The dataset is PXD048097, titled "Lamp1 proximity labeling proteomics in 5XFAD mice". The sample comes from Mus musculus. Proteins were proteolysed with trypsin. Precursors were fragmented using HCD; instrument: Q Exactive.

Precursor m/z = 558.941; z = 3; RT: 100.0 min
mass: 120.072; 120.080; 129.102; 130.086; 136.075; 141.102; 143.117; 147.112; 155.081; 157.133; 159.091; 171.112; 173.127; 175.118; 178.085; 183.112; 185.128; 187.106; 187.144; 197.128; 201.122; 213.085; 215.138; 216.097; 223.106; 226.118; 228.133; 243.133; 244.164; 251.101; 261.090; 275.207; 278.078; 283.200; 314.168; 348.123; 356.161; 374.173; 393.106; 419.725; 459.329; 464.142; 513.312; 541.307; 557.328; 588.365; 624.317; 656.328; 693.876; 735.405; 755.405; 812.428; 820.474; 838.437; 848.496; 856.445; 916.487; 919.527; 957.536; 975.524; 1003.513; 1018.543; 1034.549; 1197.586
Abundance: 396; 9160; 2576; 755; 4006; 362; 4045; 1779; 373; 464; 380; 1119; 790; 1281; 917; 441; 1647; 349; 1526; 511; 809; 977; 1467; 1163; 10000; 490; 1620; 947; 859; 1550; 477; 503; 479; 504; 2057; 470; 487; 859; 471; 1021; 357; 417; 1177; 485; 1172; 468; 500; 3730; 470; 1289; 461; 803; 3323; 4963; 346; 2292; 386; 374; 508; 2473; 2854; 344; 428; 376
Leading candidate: SYLNM[+31.9898]DAIM[+15.9949]EAIKK
Est. probability: 0.90
Modified residues: dioxidation on M5 and oxidation on M9 | Chemical formula: C71H119N17O25S2 | Calculated mass: 1673.8004 Da | Share of listed intensity explained: 36% | Bond coverage: 11 of 13 | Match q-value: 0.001 | Protein: Propionyl-CoA carboxylase alpha chain, mitochondrial (Pcca, Q91ZA3) | Location: 116-129 | Protein's organism: Mus musculus | Observed mass: 1673.801 Da | Order not shown by the fragments: S1-Y2, A11-I12
Matched peaks:
| m/z | ion |
|---|---|
| 223.106 | a2 |
| 136.075 | imm. Y |
| 656.328 | y11²⁺ |
| 129.102 | y1-H2O |
| 314.168 | internal-EAI |
| 147.112 | y1 |
| 251.101 | b2 |
| 735.405 | y6 |
| 130.086 | y1-NH3 |
| 275.207 | y2 |
| 624.317 | y11-CH4SO²⁺ |
| 393.106 | internal-NM[+31.9898]D |
| 348.123 | internal-M[+15.9949]EA |
| 588.365 | y5 |
| 1034.549 | y9 |
| 464.142 | internal-NM[+31.9898]DA |
| 1197.586 | y10 |
| 919.527 | y8 |
| 459.329 | y4 |
| 848.496 | y7 |